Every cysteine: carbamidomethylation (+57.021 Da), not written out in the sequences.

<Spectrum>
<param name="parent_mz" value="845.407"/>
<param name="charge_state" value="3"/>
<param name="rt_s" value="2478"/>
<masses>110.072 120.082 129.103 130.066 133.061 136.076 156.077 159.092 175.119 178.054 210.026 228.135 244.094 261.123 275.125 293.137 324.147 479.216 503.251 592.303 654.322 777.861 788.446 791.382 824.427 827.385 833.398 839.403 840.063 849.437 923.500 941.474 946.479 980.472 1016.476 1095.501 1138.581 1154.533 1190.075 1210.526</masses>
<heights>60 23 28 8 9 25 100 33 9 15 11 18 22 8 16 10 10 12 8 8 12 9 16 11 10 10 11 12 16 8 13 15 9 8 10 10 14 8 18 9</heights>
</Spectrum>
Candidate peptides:
1) YPIEHGIITNWDDMEKIWHH, 0.99
Elemental formula: C117H164N30O32S
Monoisotopic mass: 2533.1849 Da
Matched intensity: 62%
Precursor neutral mass: 2533.199 Da
Residues the ladder does not order: Y1-P2, I3-E4, H5-I8, T9-N10, E15-K16
Annotated peaks:
- 110.072: Imm-H
- 136.076: Imm-Y
- 156.077: y1+
- 159.092: Imm-W
- 261.123: b2+
- 275.125: y2-H2O+
- 293.137: y2+
- 324.147: internal-WH
- 479.216: y3+
- 503.251: b4+
- 592.303: y4+
- 654.322: b11-NH3++
- 777.861: b13++
- 839.403: parent-H2O+++
- 849.437: y6+
- 923.500: b8+
- 980.472: y7+
- 1016.476: y16++
- 1095.501: y8+
- 1138.581: b10+
- 1190.075: b19++
- 1210.526: y9+

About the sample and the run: The sample comes from Homo sapiens. Conditions of this sample: strain: HUVEC; material: endothelial cell lysate immunoprecipitate; treatment: VEGF; time: 10 min; extract: control IP (mouse IgG); method: nanoLC-MS/MS Q Exactive, label-free DDA. Fragmentation technique: HCD.